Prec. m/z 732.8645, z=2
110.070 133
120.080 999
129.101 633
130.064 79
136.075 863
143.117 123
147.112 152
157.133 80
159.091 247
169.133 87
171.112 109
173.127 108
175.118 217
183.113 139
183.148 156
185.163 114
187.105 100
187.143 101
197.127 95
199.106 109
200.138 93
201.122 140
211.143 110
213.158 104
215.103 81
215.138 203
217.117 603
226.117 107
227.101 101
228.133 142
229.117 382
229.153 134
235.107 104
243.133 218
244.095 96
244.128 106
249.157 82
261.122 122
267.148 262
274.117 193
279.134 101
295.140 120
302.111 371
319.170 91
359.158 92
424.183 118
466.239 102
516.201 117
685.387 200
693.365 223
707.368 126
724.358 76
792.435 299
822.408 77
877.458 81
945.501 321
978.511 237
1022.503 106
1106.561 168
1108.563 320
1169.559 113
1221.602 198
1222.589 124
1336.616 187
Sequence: KDDQWVNIFGSR
Conf.: near certain
Formula: C65H97N19O20
Precursor error: -0.9 ppm
Backbone bonds with an ion: 9 of 11
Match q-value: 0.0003
Order not shown by the fragments: N7-I8, G10-S11
Interpreted peaks: 120.080 imm F, 792.435 y7, 159.091 imm W, 978.511 y8, 693.365 y6, 175.118 y1, 1221.602 y10, 1336.616 y11, 1106.561 y9, 226.117 b2-H2O, 244.128 b2, 466.239 y4, 227.101 b2-NH3, 359.158 b3, 319.170 y3, 724.358 parent-NH3^2+

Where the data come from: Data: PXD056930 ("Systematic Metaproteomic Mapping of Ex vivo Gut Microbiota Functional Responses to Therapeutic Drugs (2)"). Sample details: organism: human gut metagenome; material: feces (ex vivo cultured gut microbiota). Proteins were proteolysed with trypsin. How were the spectra acquired? On Orbitrap Exploris 480, using HCD.